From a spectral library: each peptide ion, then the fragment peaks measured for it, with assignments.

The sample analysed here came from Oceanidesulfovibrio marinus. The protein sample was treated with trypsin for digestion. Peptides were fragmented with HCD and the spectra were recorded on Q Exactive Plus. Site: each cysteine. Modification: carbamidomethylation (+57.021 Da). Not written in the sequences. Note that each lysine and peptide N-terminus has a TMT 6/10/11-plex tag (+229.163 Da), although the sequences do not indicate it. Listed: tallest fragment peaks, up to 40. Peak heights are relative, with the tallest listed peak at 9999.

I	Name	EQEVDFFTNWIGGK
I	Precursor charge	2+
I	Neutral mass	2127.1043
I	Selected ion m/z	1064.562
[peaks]
490.319 (rel. int. 9999) y3
230.170 (rel. int. 7475) whole tag
830.409 (rel. int. 7248) b5
616.313 (rel. int. 3879) b3
433.297 (rel. int. 3426) y2
1056.047 (rel. int. 3352) prec-NH3++
603.402 (rel. int. 3144) y4
359.212 (rel. int. 3093) b1
1113.690 (rel. int. 2849)
376.275 (rel. int. 2828) y1
1298.709 (rel. int. 2804) y9
343.254 (rel. int. 2799)
715.382 (rel. int. 2728) b4
1112.688 (rel. int. 2445)
1016.552 (rel. int. 2347)
1004.572 (rel. int. 1915) y7
1015.549 (rel. int. 1895)
118.281 (rel. int. 1788)
977.477 (rel. int. 1641) b6
487.271 (rel. int. 1615) b2
1005.595 (rel. int. 1550)
789.482 (rel. int. 1501) y5
746.376 (rel. int. 1470)
1413.737 (rel. int. 1465) y10
798.430 (rel. int. 1454)
118.287 (rel. int. 1436)
1055.547 (rel. int. 1420) prec-H2O++
1339.634 (rel. int. 1381) b9
118.337 (rel. int. 1348)
1970.986 (rel. int. 1331)
1151.640 (rel. int. 1296) y8
1124.546 (rel. int. 1204) b7
1638.797 (rel. int. 1146) b11
1525.713 (rel. int. 1130) b10
902.466 (rel. int. 1124)
711.399 (rel. int. 1073)
578.358 (rel. int. 1053)
1046.551 (rel. int. 1008)
118.342 (rel. int. 997)
315.259 (rel. int. 928)
Match probability: 0.99

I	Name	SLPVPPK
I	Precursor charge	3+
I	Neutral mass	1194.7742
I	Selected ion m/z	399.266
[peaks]
248.180 (rel. int. 9999)
473.328 (rel. int. 6874) y2
430.285 (rel. int. 6469) b2
285.694 (rel. int. 4902) y3++
230.170 (rel. int. 3305) whole tag
626.407 (rel. int. 3171) b4
376.275 (rel. int. 3169) y1
570.381 (rel. int. 1633) y3
237.168 (rel. int. 1559) y2++
598.412 (rel. int. 1437) a4
527.338 (rel. int. 915) b3
120.081 (rel. int. 842)
317.202 (rel. int. 816) b1
175.119 (rel. int. 711)
356.212 (rel. int. 659)
383.955 (rel. int. 640)
110.071 (rel. int. 598)
136.076 (rel. int. 577)
417.016 (rel. int. 562)
264.173 (rel. int. 528)
174.992 (rel. int. 427)
402.290 (rel. int. 404) a2
221.598 (rel. int. 401)
166.086 (rel. int. 325)
169.133 (rel. int. 315)
401.965 (rel. int. 289)
384.951 (rel. int. 272)
523.342 (rel. int. 265)
292.678 (rel. int. 248)
287.191 (rel. int. 243)
220.331 (rel. int. 228)
472.325 (rel. int. 227)
293.202 (rel. int. 216)
429.282 (rel. int. 216)
221.613 (rel. int. 204)
220.322 (rel. int. 203)
253.093 (rel. int. 197)
412.274 (rel. int. 194) b2-H2O
225.196 (rel. int. 192)
186.112 (rel. int. 192)
Match probability: 0.99